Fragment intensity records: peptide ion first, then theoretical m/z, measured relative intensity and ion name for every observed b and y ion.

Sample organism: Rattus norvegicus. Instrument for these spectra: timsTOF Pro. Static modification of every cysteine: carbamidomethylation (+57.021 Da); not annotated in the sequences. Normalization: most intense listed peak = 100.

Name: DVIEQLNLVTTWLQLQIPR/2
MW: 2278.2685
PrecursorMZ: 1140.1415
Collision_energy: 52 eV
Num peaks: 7
272.172 100 y_2
385.256 81 y_3
585.288 68 b_5
754.457 96 y_6
812.415 64 b_7
867.541 12 y_7
925.499 49 b_8

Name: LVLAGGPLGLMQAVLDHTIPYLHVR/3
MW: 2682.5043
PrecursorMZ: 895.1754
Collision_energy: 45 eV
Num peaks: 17
213.160 65 b_2
326.244 89 b_3
397.281 58 b_4
511.324 81 b_6
524.330 47 y_4
767.430 81 y_13²⁺
778.482 55 b_9
784.446 95 y_6
896.980 94 y_15²⁺
953.522 100 y_16²⁺
982.033 81 y_17²⁺
1087.101 76 y_19²⁺
1115.612 73 y_20²⁺
1135.637 35 y_9
1144.123 77 y_21²⁺
1179.641 48 y_22²⁺
1236.183 43 y_23²⁺

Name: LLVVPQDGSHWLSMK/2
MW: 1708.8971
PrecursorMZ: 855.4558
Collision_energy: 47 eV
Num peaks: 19
227.175 91 b_2
278.153 19 y_2
326.244 100 b_3
365.185 58 y_3
425.312 33 b_4
478.269 14 y_4
522.365 21 b_5
664.349 32 y_5
801.408 40 y_6
888.440 13 y_7
945.461 37 y_8
1046.563 17 b_10
1060.488 22 y_9
1188.547 17 y_10
1232.642 24 b_11
1285.599 74 y_11
1345.726 29 b_12
1384.668 27 y_12
1483.736 22 y_13

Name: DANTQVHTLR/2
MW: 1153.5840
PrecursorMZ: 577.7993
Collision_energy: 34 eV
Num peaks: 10
301.114 100 b_3
389.251 50 y_3
526.310 62 y_4
530.221 28 b_5
625.378 37 y_5
629.289 44 b_6
753.437 55 y_6
766.348 33 b_7
854.484 40 y_7
968.527 19 y_8

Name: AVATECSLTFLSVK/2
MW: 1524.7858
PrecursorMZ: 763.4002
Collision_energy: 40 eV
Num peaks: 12
343.198 65 b_4
593.366 100 y_5
632.271 61 b_6
694.413 64 y_6
719.303 18 b_7
807.497 46 y_7
832.387 18 b_8
894.529 46 y_8
933.435 8 b_9
1054.560 33 y_9
1183.603 44 y_10
1284.650 7 y_11

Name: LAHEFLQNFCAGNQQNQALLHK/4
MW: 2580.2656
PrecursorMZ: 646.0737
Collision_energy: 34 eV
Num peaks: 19
322.187 54 b_3
397.256 36 y_3
451.230 82 b_4
477.246 12 b_8²⁺
510.340 36 y_4
540.301 37 y_9²⁺
550.780 18 b_9²⁺
581.377 100 y_5
598.298 50 b_5
625.834 70 y_11²⁺
661.352 76 y_12²⁺
709.436 34 y_6
711.382 7 b_6
741.368 22 y_13²⁺
814.902 32 y_14²⁺
823.478 17 y_7
839.441 58 b_7
951.537 33 y_8
953.484 28 b_8

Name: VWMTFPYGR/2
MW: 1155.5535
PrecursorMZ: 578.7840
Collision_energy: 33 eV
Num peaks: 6
286.155 100 b_2
492.257 58 y_4
639.325 69 y_5
740.373 69 y_6
871.413 98 y_7
1057.492 47 y_8

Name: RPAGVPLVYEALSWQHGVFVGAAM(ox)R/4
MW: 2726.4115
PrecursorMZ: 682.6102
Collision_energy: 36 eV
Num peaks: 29
382.220 40 b_4
393.191 55 y_3
395.750 44 b_8²⁺
481.288 96 b_5
521.250 32 y_5
577.322 54 b_11²⁺
594.801 43 y_11²⁺
620.318 28 y_6
677.380 45 b_13²⁺
687.840 39 y_12²⁺
691.425 91 b_7
731.356 25 y_13²⁺
767.387 60 y_7
787.898 40 y_14²⁺
790.493 100 b_8
823.417 52 y_15²⁺
887.938 40 y_16²⁺
923.477 50 y_9
931.489 36 b_17²⁺
953.557 29 b_9
969.470 64 y_17²⁺
981.023 65 b_18²⁺
1054.557 31 b_19²⁺
1060.536 28 y_10
1082.599 34 b_10
1153.636 28 b_11
1188.594 19 y_11
1374.674 25 y_12
1461.706 12 y_13

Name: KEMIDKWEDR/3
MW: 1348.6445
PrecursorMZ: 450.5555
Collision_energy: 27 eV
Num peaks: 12
367.185 64 y_5²⁺
389.185 52 b_3
419.188 38 y_3
424.698 85 y_6²⁺
481.241 43 y_7²⁺
546.761 76 y_8²⁺
605.268 100 y_4
611.282 77 y_9²⁺
617.296 46 b_5
733.363 41 y_5
848.390 45 y_6
961.474 86 y_7

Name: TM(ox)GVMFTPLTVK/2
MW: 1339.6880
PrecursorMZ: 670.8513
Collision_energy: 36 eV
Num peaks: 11
249.090 79 b_2
306.112 70 b_3
405.180 54 b_4
536.221 58 b_5
557.366 62 y_5
658.413 65 y_6
683.289 54 b_6
805.482 100 y_7
936.522 69 y_8
1035.591 43 y_9
1092.612 40 y_10

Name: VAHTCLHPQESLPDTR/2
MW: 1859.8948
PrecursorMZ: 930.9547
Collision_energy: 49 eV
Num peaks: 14
276.167 82 y_2
308.172 47 b_3
409.219 50 b_4
488.246 27 y_4
569.250 42 b_5
682.334 82 b_6
688.362 38 y_6
819.393 76 b_7
945.464 100 y_8
1042.516 84 y_9
1044.504 68 b_9
1179.575 36 y_10
1292.659 64 y_11
1585.743 72 b_14

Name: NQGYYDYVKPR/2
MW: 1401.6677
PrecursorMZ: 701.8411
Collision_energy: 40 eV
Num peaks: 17
243.109 16 b_2
272.172 39 y_2
300.130 34 b_3
400.267 41 y_3
463.194 26 b_4
499.335 51 y_4
626.257 7 b_5
662.398 67 y_5
741.284 10 b_6
777.425 70 y_6
904.347 12 b_7
940.489 100 y_7
1003.416 12 b_8
1103.552 35 y_8
1131.510 2 b_9
1160.573 96 y_9
1288.632 7 y_10

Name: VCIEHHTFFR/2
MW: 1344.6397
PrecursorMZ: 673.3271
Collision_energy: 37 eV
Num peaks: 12
260.106 92 b_2
322.187 99 y_2
373.190 75 b_3
502.233 61 b_4
570.303 51 y_4
639.292 36 b_5
707.362 63 y_5
776.351 50 b_6
844.421 65 y_6
973.464 100 y_7
1024.467 37 b_8
1086.548 22 y_8